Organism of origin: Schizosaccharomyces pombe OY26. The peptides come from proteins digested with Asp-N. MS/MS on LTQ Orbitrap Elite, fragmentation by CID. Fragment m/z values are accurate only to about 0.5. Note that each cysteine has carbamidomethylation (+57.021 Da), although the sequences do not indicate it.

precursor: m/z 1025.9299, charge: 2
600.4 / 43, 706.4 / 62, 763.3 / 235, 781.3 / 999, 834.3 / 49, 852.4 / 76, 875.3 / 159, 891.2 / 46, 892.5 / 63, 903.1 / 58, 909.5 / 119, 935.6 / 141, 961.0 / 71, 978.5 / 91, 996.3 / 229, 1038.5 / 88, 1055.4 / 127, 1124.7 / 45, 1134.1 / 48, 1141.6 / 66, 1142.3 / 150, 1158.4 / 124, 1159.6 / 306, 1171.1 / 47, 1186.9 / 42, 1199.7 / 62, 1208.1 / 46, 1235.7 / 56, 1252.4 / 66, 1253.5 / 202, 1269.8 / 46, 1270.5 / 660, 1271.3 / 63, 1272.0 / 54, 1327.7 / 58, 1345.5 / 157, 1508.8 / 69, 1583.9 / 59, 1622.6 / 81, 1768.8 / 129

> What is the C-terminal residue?
It is tyrosine (Y).

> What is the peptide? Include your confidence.
DELANYGEYSGAPTDGQTY
Estimated probability: 0.99

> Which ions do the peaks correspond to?
706.4 is b6, 763.3 is b7, 781.3 is y7, 834.3 is y8-H2O, 852.4 is y8, 875.3 is b8-NH3, 891.2 is y9-H2O, 909.5 is y9, 978.5 is y10-H2O, 996.3 is y10, 1038.5 is b9-NH3, 1055.4 is b9, 1141.6 is y11-H2O, 1142.3 is b10, 1159.6 is y11, 1199.7 is b11, 1252.4 is b12-H2O, 1253.5 is b12-NH3, 1270.5 is b12, 1271.3 is b12 isotope, 1327.7 is y13-H2O, 1345.5 is y13, 1508.8 is y14, 1583.9 is b15, 1622.6 is y15, 1768.8 is b17

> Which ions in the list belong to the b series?
b6, b7, b9, b10, b11, b12, b15 and b17.

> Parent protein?
Probable ATP-citrate synthase subunit 2 (SPAC22A12.16, O13907), residues 359 to 377.

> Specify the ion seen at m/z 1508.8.
What appears at m/z 1508.8 is y14, namely the last 14 residues (YGEYSGAPTDGQTY), charge 1+.